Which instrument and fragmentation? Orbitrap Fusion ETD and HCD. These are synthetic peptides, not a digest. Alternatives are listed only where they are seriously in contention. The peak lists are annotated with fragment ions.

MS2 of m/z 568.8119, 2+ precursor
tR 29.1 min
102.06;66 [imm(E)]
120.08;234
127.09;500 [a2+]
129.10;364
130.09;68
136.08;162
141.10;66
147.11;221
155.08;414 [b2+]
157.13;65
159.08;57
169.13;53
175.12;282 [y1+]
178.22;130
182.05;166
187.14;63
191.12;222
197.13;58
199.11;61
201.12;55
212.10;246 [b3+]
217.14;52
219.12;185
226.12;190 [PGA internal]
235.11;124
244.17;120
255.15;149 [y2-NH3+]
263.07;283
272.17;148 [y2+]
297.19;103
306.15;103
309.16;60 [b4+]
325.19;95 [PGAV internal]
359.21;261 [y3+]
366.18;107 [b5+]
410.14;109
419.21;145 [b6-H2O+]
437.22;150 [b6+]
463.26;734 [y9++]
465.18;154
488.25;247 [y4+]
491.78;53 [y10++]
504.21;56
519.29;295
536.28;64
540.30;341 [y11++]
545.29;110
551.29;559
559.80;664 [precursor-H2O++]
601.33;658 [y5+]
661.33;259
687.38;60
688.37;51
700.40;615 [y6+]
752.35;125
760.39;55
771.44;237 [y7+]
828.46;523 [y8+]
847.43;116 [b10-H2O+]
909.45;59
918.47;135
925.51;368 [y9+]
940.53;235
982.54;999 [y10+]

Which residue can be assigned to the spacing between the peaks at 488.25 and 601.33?
Between the peaks lies a gap of 113.08, matching leucine or isoleucine (L/I), for which the residue mass is 113.08.

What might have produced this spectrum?
GPGPGAVLESPR [99%]

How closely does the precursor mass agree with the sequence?
The theoretical m/z is 568.8066, which gives an error of +9.4 ppm.

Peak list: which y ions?
y1, y2, y3, y4, y5, y6, y7, y8, y9, y10 and y11.

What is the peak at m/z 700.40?
m/z 700.40 is y6+: the last 6 residues (VLESPR), charge 1+.